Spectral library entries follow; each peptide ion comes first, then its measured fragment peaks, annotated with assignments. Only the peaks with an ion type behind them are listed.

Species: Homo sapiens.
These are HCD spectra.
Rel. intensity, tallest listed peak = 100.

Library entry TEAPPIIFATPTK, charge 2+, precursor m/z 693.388
(120.08 22) <Imm-F>,
(129.10 23) <y_1-18>,
(130.09 8) <y_1-17>,
(141.10 12) <int AP-28>,
(147.11 16) <y_1>,
(169.10 12) <int AP>,
(183.15 13) <int PI-28>,
(203.10 24) <a_2>,
(211.14 10) <int PI>,
(231.10 48) <b_2>,
(302.13 11) <b_3>,
(308.20 7) <int PPI>,
(345.21 11) <y_3>,
(421.28 6) <int PPII>,
(494.30 11) <y_9^2>,
(533.82 5) <y_10-18^2>,
(542.82 100) <y_10^2>,
(664.37 12) <y_6>,
(777.45 13) <y_7>,
(890.54 6) <y_8>,
(987.59 40) <y_9>,
(1084.64 30) <y_10>,
(1155.68 15) <y_11>
Probability: 99%

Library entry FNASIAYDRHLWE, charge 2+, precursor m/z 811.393
(110.07 17) <Imm-H>,
(120.08 92) <Imm-F>,
(136.08 22) <Imm-Y>,
(159.09 35) <Imm-W>,
(173.13 7) <int SI-28>,
(186.09 10) <int NA>,
(201.12 9) <int SI>,
(234.12 12) <a_2>,
(245.09 19) <b_2-17>,
(251.15 7) <int HL>,
(262.12 100) <b_2>,
(300.17 8) <int LW>,
(333.16 39) <b_3>,
(334.14 22) <y_2>,
(402.18 30) <b_4-18>,
(420.19 21) <b_4>,
(515.26 11) <b_5-18>,
(588.28 20) <b_10^2>,
(644.82 21) <b_11^2>,
(680.83 8) <y_11^2>,
(737.86 13) <b_12^2>,
(740.38 23) <y_5>,
(855.41 19) <y_6>,
(1018.47 41) <y_7>,
(1038.50 13) <b_9>,
(1089.51 89) <y_8>,
(1175.56 16) <b_10>,
(1202.59 30) <y_9>,
(1260.64 7) <a_11>,
(1288.64 17) <b_11>,
(1289.63 51) <y_10>,
(1360.66 21) <y_11>
Probability: 99%

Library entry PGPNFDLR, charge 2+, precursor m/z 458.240
(112.09 1) <Imm-R-17>,
(120.08 6) <Imm-F>,
(127.09 13) <a_2>,
(155.08 18) <b_2>,
(158.09 3) <y_1-17>,
(175.12 17) <y_1>,
(184.11 1) <int PN-28>,
(212.10 9) <int PN>,
(269.12 1) <int GPN>,
(271.18 7) <y_2-17>,
(288.20 100) <y_2>,
(349.15 2) <b_4-17>,
(366.18 2) <b_4>,
(372.69 5) <y_6-17^2>,
(381.20 31) <y_6^2>,
(401.20 6) <y_7-17^2>,
(403.23 6) <y_3>,
(409.71 6) <y_7^2>,
(474.20 12) <int PNFD>,
(550.30 13) <y_4>,
(610.27 2) <b_6-18>,
(628.27 15) <b_6>,
(647.32 6) <y_5-17>,
(664.34 22) <y_5>,
(761.39 24) <y_6>,
(801.39 2) <y_7-17>,
(818.42 67) <y_7>
Probability: 99%

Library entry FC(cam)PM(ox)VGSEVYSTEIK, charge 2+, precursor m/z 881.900
(120.08 75) <Imm-F>,
(129.10 23) <y_1-18>,
(130.09 14) <y_1-17>,
(133.04 10) <Imm-C(cam)>,
(136.08 11) <Imm-Y>,
(147.11 27) <y_1>,
(217.10 8) <int PM(ox)-28>,
(245.09 100) <int PM(ox)>,
(260.20 23) <y_2>,
(280.11 11) <a_2>,
(308.11 34) <b_2>,
(344.16 27) <int PM(ox)V>,
(371.23 3) <y_3-18>,
(401.19 6) <int PM(ox)VG>,
(490.29 4) <y_4>,
(552.20 7) <b_4>,
(577.32 17) <y_5>,
(696.35 36) <y_13-64^2>,
(719.34 8) <y_13-18^2>,
(722.37 6) <y_6-18>,
(728.35 60) <y_13^2>,
(740.38 24) <y_6>,
(839.46 13) <y_7>,
(968.49 10) <y_8>,
(1055.52 16) <y_9>,
(1112.55 62) <y_10>,
(1211.61 44) <y_11>,
(1358.63 7) <y_12>,
(1391.70 22) <y_13-64>,
(1455.70 22) <y_13>
Probability: 99%

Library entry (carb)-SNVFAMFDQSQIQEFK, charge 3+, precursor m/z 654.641
(101.07 6) <Imm-Q>,
(102.06 6) <Imm-E>,
(104.05 18) <Imm-M>,
(120.08 100) <Imm-F>,
(129.10 19) <y_1-18>,
(130.09 14) <y_1-17>,
(147.11 22) <y_1>,
(191.12 17) <int FA-28>,
(216.10 10) <int QS>,
(219.11 33) <int FA>,
(227.08 67) <b_2-18>,
(235.11 18) <int FD-28>,
(242.15 8) <int QI>,
(244.09 9) <int DQ>,
(245.09 48) <b_2>,
(247.15 6) <int VF>,
(251.12 18) <int MF-28>,
(263.10 16) <int FD>,
(279.12 7) <int MF>,
(294.18 28) <y_2>,
(316.16 42) <a_3>,
(344.16 62) <b_3>,
(350.15 17) <int FAM>,
(391.16 9) <int FDQ>,
(394.14 7) <int MFD>,
(405.21 16) <y_3-18>,
(423.22 20) <y_3>,
(491.23 16) <b_4>,
(533.27 12) <y_4-18>,
(534.26 12) <y_4-17>,
(551.28 29) <y_4>,
(562.26 15) <b_5>,
(664.37 31) <y_5>,
(775.40 8) <y_6-17>,
(792.43 15) <y_6>,
(879.46 40) <y_7>,
(990.49 15) <y_8-17>,
(1007.51 10) <y_8>,
(1122.55 24) <y_9>,
(1269.61 20) <y_10>
Probability: 99%